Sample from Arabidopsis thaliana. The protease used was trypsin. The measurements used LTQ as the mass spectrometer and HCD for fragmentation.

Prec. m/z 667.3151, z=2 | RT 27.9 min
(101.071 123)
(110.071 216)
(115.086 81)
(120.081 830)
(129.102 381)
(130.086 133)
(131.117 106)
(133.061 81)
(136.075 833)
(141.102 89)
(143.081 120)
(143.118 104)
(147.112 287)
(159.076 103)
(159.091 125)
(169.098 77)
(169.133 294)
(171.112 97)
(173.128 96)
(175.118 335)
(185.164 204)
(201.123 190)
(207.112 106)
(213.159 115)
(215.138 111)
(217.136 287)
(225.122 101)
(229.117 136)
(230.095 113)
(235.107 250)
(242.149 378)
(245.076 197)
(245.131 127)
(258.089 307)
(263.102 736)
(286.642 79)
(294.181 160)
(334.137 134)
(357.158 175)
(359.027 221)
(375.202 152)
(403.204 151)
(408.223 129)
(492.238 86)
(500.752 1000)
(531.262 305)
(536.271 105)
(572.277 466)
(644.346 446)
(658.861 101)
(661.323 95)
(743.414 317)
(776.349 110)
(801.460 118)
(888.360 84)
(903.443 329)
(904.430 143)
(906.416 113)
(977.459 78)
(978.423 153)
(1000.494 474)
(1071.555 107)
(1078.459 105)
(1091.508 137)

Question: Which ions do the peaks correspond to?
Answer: 500.75 y8(2+), 120.08 imm. F, 263.10 b2, 1000.49 y8, 644.35 y5, 242.15 internal LQ, 175.12 y1, 903.44 y7, 743.41 y6, 258.09 internal PC[+57.0215], 531.26 y4, 235.11 a2, 185.16 internal VL-CO, 357.16 internal PC[+57.0215]V, 403.20 y3, 334.14 b3, 101.07 imm. Q, 213.16 internal VL, 230.10 internal PC[+57.0215]-CO, 536.27 y9(2+), 141.10 internal AP-CO, 492.24 y8-NH3(2+), 169.10 internal AP

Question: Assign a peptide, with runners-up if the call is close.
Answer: FDAPC[+57.0215]VLQNNR [high]

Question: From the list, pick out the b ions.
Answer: b2 and b3.